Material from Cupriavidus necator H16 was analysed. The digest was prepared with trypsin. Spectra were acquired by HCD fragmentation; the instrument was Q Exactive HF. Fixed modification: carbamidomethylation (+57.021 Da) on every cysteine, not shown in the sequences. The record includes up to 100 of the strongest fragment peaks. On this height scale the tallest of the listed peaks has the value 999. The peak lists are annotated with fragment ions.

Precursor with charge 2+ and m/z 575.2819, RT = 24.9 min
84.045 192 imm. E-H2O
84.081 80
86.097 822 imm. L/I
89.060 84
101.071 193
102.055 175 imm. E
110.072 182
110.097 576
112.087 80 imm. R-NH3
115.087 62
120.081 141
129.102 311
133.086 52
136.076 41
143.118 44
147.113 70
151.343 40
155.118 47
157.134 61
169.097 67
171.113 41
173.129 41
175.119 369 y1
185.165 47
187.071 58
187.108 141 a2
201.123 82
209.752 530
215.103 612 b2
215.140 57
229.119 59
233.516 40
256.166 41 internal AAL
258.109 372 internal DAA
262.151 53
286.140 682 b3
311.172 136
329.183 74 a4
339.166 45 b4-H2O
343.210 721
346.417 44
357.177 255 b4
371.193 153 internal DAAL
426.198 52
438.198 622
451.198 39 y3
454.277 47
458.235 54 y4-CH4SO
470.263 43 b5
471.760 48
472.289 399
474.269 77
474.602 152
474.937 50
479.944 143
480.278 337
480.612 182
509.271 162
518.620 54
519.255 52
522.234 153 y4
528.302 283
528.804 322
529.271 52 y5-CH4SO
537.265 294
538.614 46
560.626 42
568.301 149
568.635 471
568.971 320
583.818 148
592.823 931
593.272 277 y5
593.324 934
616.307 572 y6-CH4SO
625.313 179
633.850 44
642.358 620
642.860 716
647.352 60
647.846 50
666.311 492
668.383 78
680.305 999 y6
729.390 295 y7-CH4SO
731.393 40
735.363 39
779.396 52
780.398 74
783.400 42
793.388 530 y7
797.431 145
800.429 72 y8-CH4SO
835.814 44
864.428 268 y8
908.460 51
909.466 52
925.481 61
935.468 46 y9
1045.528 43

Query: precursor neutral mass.
With 1.00728 as the proton mass, (m/z − 1.00728) × 2 = 1148.549 Da.

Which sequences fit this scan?
VDAALSAAM[Oxidation]ER (near certain, 99%)

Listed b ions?
b2, b3, b4 and b5.

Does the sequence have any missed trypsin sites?
None present.

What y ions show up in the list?
y1, y3, y4, y5, y6, y7, y8 and y9.